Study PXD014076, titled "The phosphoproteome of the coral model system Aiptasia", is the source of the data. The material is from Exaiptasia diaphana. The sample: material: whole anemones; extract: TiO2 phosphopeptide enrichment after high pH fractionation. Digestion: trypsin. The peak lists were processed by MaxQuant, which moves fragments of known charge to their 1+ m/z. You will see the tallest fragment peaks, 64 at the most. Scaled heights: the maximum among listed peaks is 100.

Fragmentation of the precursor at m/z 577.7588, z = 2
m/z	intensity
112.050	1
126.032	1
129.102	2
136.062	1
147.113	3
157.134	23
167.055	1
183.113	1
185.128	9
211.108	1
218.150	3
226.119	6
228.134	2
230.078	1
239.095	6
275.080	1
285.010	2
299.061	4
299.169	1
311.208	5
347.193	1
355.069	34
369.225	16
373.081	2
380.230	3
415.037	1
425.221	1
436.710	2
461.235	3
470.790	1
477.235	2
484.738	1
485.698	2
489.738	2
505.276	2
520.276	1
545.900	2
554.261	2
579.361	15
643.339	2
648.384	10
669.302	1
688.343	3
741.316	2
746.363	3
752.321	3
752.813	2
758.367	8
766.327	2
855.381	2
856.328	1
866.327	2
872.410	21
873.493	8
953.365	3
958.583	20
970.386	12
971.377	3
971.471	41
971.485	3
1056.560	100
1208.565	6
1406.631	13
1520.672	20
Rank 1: ALNDS(ph)LNEAK
Confidence: 99%
Also possible: nothing close
Mods: phosphorylation on S5 | Molecular formula: C44H76N13O21P | Mass error: +1.2 ppm | Share of listed intensity explained: 21% | Cleavages seen: 7 of 9 | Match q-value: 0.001 | Observed mass: 1153.503 Da
Annotated peaks: y1 +K (147.113) | y2 +A (218.150) | y3 +E (347.193) | y4 +N (461.235) | y6 +S(ph)L (741.316) | y8 +ND (970.386) | y8++ (485.698) | b2 +AL (185.128) | b3 +N (299.169) | y1-H2O (129.102) | y6-H3PO4 (643.339) | y7-H3PO4 (758.367) | y8-H3PO4 (872.410) | y8-NH3 (953.365) | y8-H3PO4++ (436.710) | a2 (157.134)